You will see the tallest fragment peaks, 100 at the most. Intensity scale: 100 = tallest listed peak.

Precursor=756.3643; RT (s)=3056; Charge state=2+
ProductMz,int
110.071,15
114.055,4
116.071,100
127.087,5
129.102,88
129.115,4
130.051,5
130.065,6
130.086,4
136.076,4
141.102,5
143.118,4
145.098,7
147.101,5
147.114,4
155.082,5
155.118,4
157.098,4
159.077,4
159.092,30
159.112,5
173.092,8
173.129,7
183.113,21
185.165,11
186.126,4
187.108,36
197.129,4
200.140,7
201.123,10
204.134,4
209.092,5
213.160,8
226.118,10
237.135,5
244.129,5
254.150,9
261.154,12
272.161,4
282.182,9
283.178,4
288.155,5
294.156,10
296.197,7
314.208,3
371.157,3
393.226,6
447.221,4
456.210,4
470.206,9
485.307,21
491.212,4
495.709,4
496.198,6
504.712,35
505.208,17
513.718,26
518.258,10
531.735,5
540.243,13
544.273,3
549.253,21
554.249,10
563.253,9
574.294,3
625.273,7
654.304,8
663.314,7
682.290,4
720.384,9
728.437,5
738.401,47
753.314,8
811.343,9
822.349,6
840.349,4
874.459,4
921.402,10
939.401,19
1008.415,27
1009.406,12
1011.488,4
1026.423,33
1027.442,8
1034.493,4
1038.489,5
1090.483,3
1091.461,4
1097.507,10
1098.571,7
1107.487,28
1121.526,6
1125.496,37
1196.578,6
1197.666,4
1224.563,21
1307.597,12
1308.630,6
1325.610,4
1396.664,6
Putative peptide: WSVDHGEQSVVTAP, probability 98%
Formula: C66H98N18O23 | Precursor error: +5.8 ppm | Matched intensity: 56% | Source protein: TGF-beta-activated kinase 1 and MAP3K7-binding protein 1 (TAB1, Q15750) | Location: 491-504 | Species: Homo sapiens | Observed mass: 1510.714 Da | Residues whose order the peaks leave open: W1-H5
Fragment assignments:
116.071 → y1+
187.108 → y2+
288.155 → y3+
625.273 → b5+
682.290 → b6+
811.343 → b7+
939.401 → b8+
470.206 → b8++
1026.423 → b9+
513.718 → b9++
1125.496 → b10+
563.253 → b10++
1224.563 → b11+
1325.610 → b12+
663.314 → b12++
1396.664 → b13+
1121.526 → y11-H2O+
1308.630 → y13-NH3+
1008.415 → b9-H2O+
1009.406 → b9-NH3+
504.712 → b9-H2O++
505.208 → b9-NH3++
1107.487 → b10-H2O+
554.249 → b10-H2O++
1307.597 → b12-H2O+
654.304 → b12-H2O++
1097.507 → a10+
1196.578 → a11+
145.098 → TA-CO internal
155.082 → TA-H2O internal
173.092 → TA internal
173.129 → VT-CO internal
183.113 → VT-H2O internal
201.123 → VT internal
254.150 → VTA-H2O internal
272.161 → VTA internal
110.071 → immonium H
159.092 → immonium W

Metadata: The sample originates from Homo sapiens. Recorded for this sample: strain: BT245; material: cells; genotype: H3K27M knockout (mutant H3F3A allele disrupted); health: diffuse midline glioma, H3K27-altered; treatment: untreated; medium: tumour stem medium; extract: HLA class I immunoprecipitation (W6/32). Digestion enzyme: none used. Instrument: Orbitrap Exploris 480; fragmentation: HCD.